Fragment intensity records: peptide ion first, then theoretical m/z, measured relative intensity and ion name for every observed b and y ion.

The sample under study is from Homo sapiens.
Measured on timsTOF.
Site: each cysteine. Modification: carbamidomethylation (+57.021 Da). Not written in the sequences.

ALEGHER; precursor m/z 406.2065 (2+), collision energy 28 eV
371.19 <18> "b4"
441.22 <15> "y3"
498.24 <15> "y4"
627.28 <100> "y5"
637.29 <13> "b6"
740.37 <6> "y6"

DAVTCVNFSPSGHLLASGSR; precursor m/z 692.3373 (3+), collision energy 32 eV
541.29 <100> "y11(2+)"
590.33 <26> "y6"
646.29 <77> "b6"
715.36 <41> "y14(2+)"
764.90 <83> "y15(2+)"
835.40 <36> "b16(2+)"
895.44 <68> "y17(2+)"
897.49 <8> "y9"
944.97 <82> "y18(2+)"
1081.57 <40> "y11"
1429.72 <10> "y14"

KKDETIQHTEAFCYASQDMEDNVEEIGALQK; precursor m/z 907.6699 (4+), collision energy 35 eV
459.29 <72> "y4"
490.76 <72> "b8(2+)"
516.31 <39> "y5"
605.81 <66> "b10(2+)"
629.40 <74> "y6"
738.36 <35> "y13(2+)"
758.44 <52> "y7"
794.87 <100> "b13(2+)"
887.48 <38> "y8"
911.93 <94> "b15(2+)"
938.93 <73> "y17(2+)"

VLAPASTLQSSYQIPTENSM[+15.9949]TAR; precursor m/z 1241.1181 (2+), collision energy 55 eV
539.32 <69> "b6"
640.37 <67> "b7"
881.51 <74> "b9"
1022.46 <92> "y9"
1055.57 <100> "b11"
1135.54 <35> "y10"